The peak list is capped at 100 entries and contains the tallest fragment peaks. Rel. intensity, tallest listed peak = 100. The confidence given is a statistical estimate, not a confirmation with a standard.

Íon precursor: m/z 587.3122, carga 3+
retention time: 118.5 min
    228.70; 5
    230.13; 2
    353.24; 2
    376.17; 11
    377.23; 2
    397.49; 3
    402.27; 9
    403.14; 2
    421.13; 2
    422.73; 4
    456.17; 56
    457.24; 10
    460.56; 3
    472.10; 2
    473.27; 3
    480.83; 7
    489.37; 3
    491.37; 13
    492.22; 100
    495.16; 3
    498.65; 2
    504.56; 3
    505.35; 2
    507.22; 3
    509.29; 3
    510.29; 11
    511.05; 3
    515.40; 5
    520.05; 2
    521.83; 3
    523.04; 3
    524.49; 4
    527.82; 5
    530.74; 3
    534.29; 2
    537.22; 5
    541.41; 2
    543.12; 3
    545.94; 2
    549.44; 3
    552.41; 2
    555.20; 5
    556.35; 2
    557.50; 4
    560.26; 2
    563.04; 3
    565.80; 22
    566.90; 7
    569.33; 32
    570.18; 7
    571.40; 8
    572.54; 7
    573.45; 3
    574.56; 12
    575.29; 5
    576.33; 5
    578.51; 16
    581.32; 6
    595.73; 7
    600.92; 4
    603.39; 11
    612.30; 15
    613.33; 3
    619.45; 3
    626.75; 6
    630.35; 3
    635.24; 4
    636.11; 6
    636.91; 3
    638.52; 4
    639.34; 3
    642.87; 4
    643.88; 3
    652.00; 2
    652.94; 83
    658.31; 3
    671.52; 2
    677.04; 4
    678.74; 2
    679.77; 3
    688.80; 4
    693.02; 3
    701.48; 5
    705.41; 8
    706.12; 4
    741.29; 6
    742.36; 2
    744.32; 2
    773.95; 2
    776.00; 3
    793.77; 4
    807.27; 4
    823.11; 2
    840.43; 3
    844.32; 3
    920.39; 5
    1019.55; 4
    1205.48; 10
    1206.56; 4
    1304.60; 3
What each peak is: 376.17 [y1], 491.37 [y2], 705.41 [y4], 1304.60 [y10], 652.94 [y10++], 456.17 [b5], 571.40 [b6], 377.23 [y1 M+1], 457.24 [b5 M+1]
Sequences that fit:
  TSPVADAAGWVDVDK(+229.16) (prob. 45%)
Observed mass: 1758.915 Da

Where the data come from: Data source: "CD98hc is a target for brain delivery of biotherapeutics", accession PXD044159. Sample origin: Homo sapiens. Protease for the digest: trypsin. MS2 spectra: CID, acquired on Orbitrap Fusion. Expect fragment mass errors of up to 0.5 m/z.